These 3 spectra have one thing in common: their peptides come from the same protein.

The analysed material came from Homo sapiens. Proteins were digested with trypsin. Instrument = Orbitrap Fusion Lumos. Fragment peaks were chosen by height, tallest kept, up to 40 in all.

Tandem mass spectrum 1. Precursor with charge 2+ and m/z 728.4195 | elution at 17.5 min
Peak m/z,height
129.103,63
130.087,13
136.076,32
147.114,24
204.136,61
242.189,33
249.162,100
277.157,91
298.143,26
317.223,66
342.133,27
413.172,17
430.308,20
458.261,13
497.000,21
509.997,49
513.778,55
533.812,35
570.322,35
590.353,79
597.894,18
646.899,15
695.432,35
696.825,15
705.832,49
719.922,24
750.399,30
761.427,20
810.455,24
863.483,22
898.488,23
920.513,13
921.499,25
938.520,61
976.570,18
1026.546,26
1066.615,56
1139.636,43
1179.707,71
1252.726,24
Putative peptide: YILKQDHQILGK [near certain]
Ion assignments:
129.103  y1-H2O
130.087  y1-NH3
136.076  immonium Y
147.114  y1
204.136  y2
242.189  internal-LK
249.162  a2
277.157  b2
317.223  y3
430.308  y4
513.778  b8^2+
533.812  y9^2+
570.322  b9^2+
590.353  y10^2+
646.899  y11^2+
695.432  y6
719.922  prec-NH3^2+
761.427  b6
810.455  y7
898.488  b7
920.513  y8-H2O
921.499  y8-NH3
938.520  y8
1026.546  b8
1066.615  y9
1139.636  b9
1179.707  y10
1252.726  b10

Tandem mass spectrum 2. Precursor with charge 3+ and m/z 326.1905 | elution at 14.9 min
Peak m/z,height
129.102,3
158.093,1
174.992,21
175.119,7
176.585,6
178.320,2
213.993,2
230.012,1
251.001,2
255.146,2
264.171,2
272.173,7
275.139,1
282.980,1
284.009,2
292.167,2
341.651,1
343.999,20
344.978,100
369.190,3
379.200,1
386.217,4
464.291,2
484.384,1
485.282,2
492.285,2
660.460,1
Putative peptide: KYSIVNPR [near certain]
Ion assignments:
158.093  y1-NH3
175.119  y1
255.146  y2-NH3
264.171  a2
272.173  y2
275.139  b2-NH3
292.167  b2
369.190  y3-NH3
379.200  b3
386.217  y3
464.291  a4
485.282  y4
492.285  b4

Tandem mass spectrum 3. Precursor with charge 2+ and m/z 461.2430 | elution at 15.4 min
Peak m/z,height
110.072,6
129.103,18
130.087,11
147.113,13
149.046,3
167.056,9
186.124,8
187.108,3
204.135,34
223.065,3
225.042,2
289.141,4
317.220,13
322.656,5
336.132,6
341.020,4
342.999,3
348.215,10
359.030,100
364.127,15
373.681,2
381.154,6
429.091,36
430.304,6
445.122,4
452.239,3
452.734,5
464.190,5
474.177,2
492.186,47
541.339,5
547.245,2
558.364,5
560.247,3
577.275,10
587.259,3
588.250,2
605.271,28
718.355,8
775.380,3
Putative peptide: [-17.0265]-QDHQILGK [near certain]
Ion assignments:
110.072  immonium H
129.103  y1-H2O
130.087  y1-NH3
147.113  y1
186.124  y2-H2O
187.108  y2-NH3
204.135  y2
317.220  y3
336.132  a3
348.215  y6^2+
364.127  b3
381.154  internal-DHQ
430.304  y4
452.239  prec-H2O^2+
452.734  prec-NH3^2+
464.190  a4
474.177  b4-H2O
492.186  b4
541.339  y5-NH3
558.364  y5
577.275  a5
587.259  b5-H2O
588.250  b5-NH3
605.271  b5
718.355  b6
775.380  b7

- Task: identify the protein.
  TATA box-binding protein-associated factor RNA polymerase I subunit A (TAF1A, Q15573).

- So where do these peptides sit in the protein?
  YILKQDHQILGK (420-431), QDHQILGK (424-431), KYSIVNPR (442-449).

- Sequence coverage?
  The coverage comes to 20 of 450 residues, or 4%.